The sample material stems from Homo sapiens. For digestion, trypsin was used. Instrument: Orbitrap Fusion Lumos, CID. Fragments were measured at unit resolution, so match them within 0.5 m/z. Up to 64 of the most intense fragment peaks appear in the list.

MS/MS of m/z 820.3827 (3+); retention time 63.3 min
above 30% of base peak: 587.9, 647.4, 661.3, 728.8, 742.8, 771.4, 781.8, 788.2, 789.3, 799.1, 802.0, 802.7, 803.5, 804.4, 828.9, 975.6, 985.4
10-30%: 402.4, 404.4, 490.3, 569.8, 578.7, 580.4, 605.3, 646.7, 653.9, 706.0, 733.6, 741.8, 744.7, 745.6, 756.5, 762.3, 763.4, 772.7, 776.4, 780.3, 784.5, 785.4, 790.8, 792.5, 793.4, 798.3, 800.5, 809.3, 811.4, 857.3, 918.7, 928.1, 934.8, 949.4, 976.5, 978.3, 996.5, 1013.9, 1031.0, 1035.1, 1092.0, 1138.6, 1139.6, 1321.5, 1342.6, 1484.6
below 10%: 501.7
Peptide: (+229.16)-HC(+57.02)ETC(+57.02)ISGFYGDPTN(+0.98)GGK(+229.16)
Conf.: high
PTMs: a TMT 6/10/11-plex tag on the N-terminus, carbamidomethylation on C2, carbamidomethylation on C5, deamidation on N15 and a TMT 6/10/11-plex tag on K18
Precursor mass error: -1.5 ppm
Explained intensity: 42%
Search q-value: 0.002
Protein: Attractin (ATRN, O75882)
Organism: Homo sapiens
Precursor neutral mass: 2458.126 Da
Ion assignments: 402.4: y6 2+; 490.3: y3; 569.8: y9 2+; 587.9: b8 2+; 605.3: y4; 661.3: b9 2+; 742.8: b10 2+; 771.4: b11 2+; 803.5: y6; 804.4: y6 13C; 828.9: b12 2+; 918.7: y7; 928.1: b14 2+; 975.6: y8; 976.5: y8 13C; 985.4: b15 2+; 1013.9: b16 2+; 1138.6: y9; 1139.6: y9 13C; 1321.5: b9; 1342.6: y11; 1484.6: b10